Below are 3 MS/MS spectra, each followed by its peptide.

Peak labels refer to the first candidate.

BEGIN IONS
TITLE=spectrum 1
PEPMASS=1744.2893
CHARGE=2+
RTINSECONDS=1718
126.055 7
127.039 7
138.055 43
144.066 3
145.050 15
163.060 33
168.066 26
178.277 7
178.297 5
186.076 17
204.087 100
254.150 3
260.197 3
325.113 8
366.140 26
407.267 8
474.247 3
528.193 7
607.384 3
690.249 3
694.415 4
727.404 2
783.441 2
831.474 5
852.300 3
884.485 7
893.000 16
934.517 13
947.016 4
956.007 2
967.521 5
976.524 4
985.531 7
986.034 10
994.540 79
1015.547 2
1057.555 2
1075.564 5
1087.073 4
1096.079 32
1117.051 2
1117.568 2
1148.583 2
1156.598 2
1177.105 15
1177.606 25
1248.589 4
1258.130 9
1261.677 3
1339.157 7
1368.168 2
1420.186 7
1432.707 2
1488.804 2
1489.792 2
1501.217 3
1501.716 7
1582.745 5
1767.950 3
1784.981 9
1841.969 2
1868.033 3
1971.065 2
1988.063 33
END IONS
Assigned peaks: [(260.197, "y(2) +LK"), (407.267, "y(3) +F"), (607.384, "y(5) +SI"), (694.415, "y(6) +S"), (831.474, "y(7) +H"), (727.404, "b(7)"), (254.150, "b(3)-H2O"), (138.055, "ox HexNAc fragment"), (144.066, "ox HexNAc fragment"), (168.066, "ox HexNAc-2H2O"), (186.076, "ox HexNAc-H2O"), (204.087, "ox HexNAc"), (366.140, "ox HexHexNAc"), (528.193, "ox Hex2HexNAc"), (893.000, "Y0²⁺"), (994.540, "Y1²⁺"), (1096.079, "Y2²⁺"), (1177.105, "Y3²⁺"), (1258.130, "Y4²⁺"), (1339.157, "Y5²⁺"), (1784.981, "Y0"), (1988.063, "Y1"), (1177.606, "Y3²⁺ isotope")]
Possible sequences: {"LSALDNLLN[Glycan:HexNAc2Hex8]HSSIFLK": 0.90}

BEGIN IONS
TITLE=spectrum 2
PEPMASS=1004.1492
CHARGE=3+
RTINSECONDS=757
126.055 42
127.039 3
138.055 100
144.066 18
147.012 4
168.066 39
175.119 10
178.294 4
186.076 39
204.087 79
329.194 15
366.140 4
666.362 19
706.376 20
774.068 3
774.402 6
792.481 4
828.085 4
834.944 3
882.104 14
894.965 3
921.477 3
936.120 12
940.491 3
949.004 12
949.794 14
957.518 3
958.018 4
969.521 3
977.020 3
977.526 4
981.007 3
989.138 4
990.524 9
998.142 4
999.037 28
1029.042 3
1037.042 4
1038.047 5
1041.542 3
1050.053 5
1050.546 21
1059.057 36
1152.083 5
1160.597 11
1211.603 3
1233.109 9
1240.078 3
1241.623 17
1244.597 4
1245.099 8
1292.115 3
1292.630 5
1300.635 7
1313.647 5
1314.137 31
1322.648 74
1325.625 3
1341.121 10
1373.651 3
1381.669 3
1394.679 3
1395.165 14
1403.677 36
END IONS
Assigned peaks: [(175.119, "y(1) +R"), (329.194, "b(3) +TAR"), (792.481, "b(7)"), (1160.597, "b(10)-NH3"), (138.055, "ox HexNAc fragment"), (144.066, "ox HexNAc fragment"), (168.066, "ox HexNAc-2H2O"), (186.076, "ox HexNAc-H2O"), (204.087, "ox HexNAc"), (366.140, "ox HexHexNAc"), (706.376, "Y1³⁺"), (774.068, "Y2³⁺"), (828.085, "Y3³⁺"), (882.104, "Y4³⁺"), (936.120, "Y5³⁺"), (957.518, "Y0²⁺"), (1059.057, "Y1²⁺"), (1241.623, "Y3²⁺"), (1322.648, "Y4²⁺"), (1403.677, "Y5²⁺"), (774.402, "Y2³⁺ isotope"), (958.018, "Y0²⁺ isotope")]
Possible sequences: {"TARPPLREQQFN[Glycan:HexNAc3Hex3]STIR via the M+1 peak": 0.90}

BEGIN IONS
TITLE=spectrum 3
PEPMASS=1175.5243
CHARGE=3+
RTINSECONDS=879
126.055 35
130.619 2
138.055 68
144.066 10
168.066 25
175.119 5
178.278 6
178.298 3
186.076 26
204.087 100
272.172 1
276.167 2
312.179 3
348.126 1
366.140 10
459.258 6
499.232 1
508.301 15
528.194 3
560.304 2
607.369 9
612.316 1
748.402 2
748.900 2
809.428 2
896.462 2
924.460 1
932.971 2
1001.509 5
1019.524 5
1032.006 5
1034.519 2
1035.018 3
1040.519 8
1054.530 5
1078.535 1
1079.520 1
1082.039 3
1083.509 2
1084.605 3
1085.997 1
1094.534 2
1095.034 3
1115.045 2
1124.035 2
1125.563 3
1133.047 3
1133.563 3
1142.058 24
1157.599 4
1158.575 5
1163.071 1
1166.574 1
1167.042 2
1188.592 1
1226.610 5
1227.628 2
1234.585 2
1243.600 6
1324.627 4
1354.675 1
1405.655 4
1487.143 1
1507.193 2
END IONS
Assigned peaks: [(175.119, "y(1) +R"), (312.179, "y(2) +H"), (508.301, "y(4) +PV"), (607.369, "y(5) +V"), (809.428, "y(7) +SD"), (896.462, "y(8) +S"), (1054.530, "y(10) +GT"), (1125.563, "y(11) +A"), (1226.610, "y(12) +T"), (1354.675, "y(13) +Q"), (932.971, "y(17)²⁺"), (499.232, "b(5)"), (612.316, "b(6) +I"), (924.460, "y(17)-NH3²⁺"), (138.055, "ox HexNAc fragment"), (144.066, "ox HexNAc fragment"), (168.066, "ox HexNAc-2H2O"), (186.076, "ox HexNAc-H2O"), (204.087, "ox HexNAc"), (366.140, "ox HexHexNAc"), (528.194, "ox Hex2HexNAc"), (1040.519, "Y0²⁺"), (1142.058, "Y1²⁺"), (1243.600, "Y2²⁺"), (1324.627, "Y3²⁺"), (1405.655, "Y4²⁺")]
Possible sequences: {"AGSPWINQTAGTSSDVPVHR, glycosylated (about 1445 Da of glycan, composition uncertain)": 0.90}

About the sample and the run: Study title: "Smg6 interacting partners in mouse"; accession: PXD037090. The sample originates from Mus musculus. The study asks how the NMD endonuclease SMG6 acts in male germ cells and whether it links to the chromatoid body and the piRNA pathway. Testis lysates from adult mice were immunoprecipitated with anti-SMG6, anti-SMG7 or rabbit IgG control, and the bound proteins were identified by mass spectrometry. Digestion protease: trypsin. The instrument was LTQ Orbitrap Elite, and the fragmentation method was HCD.